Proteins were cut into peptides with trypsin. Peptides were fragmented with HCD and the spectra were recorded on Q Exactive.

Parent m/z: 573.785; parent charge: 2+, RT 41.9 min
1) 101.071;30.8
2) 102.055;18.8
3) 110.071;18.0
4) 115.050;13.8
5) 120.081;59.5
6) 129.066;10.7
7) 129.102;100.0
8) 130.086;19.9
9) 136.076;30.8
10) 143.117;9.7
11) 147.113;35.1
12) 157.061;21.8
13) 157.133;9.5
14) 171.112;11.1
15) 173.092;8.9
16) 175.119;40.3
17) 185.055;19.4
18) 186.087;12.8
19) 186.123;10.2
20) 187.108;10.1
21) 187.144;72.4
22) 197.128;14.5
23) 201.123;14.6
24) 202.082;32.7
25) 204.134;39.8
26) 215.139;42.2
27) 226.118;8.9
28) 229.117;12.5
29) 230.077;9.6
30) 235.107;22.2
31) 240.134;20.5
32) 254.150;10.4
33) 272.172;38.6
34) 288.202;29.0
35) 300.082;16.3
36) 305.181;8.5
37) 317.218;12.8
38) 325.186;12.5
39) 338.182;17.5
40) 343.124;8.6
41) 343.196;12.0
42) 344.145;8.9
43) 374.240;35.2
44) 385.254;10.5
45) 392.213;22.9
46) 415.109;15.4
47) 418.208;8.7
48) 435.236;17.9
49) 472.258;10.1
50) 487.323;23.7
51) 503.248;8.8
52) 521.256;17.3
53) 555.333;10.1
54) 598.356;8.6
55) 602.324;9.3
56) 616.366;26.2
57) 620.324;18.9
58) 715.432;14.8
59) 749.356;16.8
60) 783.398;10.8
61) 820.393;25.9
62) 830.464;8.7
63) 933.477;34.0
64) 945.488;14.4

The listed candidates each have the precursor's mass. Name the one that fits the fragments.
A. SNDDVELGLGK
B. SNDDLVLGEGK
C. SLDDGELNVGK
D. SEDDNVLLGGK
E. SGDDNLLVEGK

(A)
b and y ions with a match: 10 for A, 6 for B, 3 for C, 4 for D and 2 for E.

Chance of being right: 99%
Assigned peaks:
* 129.10 = y1-H2O+
* 204.13 = y2+
* 374.24 = y4+
* 147.11 = y1+
* 202.08 = b2+
* 616.37 = y6+
* 487.32 = y5+
* 130.09 = y1-NH3+
* 185.06 = b2-NH3+
* 102.06 = imm(E)
* 300.08 = b3-NH3+
* 415.11 = b4-NH3+
* 715.43 = y7+
* 945.49 = y9+
* 317.22 = y3+
* 186.12 = y2-H2O+
* 187.11 = y2-NH3+
* 344.15 = int(DVE)
* 830.46 = y8+
* 598.36 = y6-H2O+